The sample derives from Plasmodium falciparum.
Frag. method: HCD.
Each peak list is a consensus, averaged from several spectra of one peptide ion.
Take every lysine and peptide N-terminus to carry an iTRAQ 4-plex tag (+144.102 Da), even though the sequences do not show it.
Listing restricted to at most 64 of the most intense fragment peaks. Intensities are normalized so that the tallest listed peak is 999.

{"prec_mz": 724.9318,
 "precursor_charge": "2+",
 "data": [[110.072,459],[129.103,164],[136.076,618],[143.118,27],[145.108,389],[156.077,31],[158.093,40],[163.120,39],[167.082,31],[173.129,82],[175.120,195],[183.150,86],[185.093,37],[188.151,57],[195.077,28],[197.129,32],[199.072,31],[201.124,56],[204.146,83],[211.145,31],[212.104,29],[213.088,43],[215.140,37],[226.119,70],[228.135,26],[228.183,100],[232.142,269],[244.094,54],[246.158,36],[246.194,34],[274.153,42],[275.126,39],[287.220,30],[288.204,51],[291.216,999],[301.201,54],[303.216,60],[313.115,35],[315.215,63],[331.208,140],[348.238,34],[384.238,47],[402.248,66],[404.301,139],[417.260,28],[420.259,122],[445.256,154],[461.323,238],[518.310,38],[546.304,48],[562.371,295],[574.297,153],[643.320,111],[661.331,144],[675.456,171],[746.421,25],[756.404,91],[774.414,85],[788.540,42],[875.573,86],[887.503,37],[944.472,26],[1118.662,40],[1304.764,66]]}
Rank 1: SVNESIITGIK (0.99)
Modified residues: only the fixed ones | Elemental formula: C58[13C]6H113N15[15N]2O20 | Cleavages seen: 10 of 10 | Order taken from the database: none
Ions assigned: 291.216 = y1, 145.108 = whole tag, 562.371 = y4, 232.142 = b1, 461.323 = y3, 675.456 = y5, 445.256 = b3, 574.297 = b4, 661.331 = b5, 331.208 = b2, 404.301 = y2, 643.320 = b5-H2O, 756.404 = b6-H2O, 875.573 = y7, 774.414 = b6, 204.146 = a1, 173.129 = int SI-CO, 303.216 = a2, 201.124 = int SI, 244.094 = int NE, 546.304 = a4, 788.540 = y6, 1118.662 = y9, 887.503 = b7, 215.140 = int IT, 197.129 = int IT-H2O, 417.260 = a3, 746.421 = a6